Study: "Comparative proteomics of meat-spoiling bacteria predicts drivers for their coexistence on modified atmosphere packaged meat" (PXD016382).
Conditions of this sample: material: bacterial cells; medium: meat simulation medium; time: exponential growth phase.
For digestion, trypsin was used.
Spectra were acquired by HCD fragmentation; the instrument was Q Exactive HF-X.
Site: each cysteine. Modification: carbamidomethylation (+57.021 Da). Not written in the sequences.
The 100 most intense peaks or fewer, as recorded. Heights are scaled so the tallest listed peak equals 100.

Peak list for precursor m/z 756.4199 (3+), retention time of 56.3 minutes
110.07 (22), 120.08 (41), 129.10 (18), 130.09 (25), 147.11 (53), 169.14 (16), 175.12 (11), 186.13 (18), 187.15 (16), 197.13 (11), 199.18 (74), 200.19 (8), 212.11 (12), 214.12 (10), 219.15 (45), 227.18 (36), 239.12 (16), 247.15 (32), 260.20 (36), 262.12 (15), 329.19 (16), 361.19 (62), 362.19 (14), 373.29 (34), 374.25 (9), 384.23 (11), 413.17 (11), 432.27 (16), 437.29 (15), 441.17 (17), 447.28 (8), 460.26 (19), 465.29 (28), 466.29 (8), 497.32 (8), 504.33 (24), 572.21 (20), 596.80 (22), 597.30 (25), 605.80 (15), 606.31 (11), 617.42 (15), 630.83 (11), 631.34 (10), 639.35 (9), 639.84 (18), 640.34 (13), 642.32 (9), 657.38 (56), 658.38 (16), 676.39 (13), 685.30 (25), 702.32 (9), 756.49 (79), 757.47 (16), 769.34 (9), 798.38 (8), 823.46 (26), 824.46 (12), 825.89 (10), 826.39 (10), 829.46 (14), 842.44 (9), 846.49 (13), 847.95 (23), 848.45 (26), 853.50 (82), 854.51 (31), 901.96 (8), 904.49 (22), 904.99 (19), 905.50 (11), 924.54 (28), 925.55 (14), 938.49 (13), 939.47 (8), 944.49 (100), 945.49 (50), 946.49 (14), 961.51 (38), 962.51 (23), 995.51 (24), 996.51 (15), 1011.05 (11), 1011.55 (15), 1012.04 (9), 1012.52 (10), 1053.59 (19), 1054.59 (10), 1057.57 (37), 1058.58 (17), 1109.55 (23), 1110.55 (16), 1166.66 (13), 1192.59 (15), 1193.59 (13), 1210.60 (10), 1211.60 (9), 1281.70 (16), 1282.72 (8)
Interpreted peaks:
175.12	y1 +R
657.38	y6
329.19	y6^2
853.50	y8 +PV
924.54	y9 +A
1053.59	y10 +E
1281.70	y12 +DL
847.95	y16^2
904.49	y17^2 +L
1011.05	y19^2 +NV
247.15	b2 +VF
361.19	b3 +N
460.26	b4 +V
219.15	a2
432.27	a4
384.23	int NVLG
120.08	imm F
362.19	b3+i
658.38	y6+i
848.45	y16^2+i
854.51	y8+i
904.99	y17^2+i
905.50	y17^2+2i
925.55	y9+i
1011.55	y19^2+i
1054.59	y10+i
Rank 1: VFNVLGENIDLEAPVPADAKR (very strong, 99%)
Calculated mass: 2266.1957 Da
Share of listed intensity explained: 31%
Backbone bonds with an ion: 10 of 20
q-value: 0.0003
Source protein: ATP synthase subunit beta (atpD, A0A2X0QPK8)
Order taken from the database: V1-F2, G6-I9, D10-L11, P14-V15, P16-K20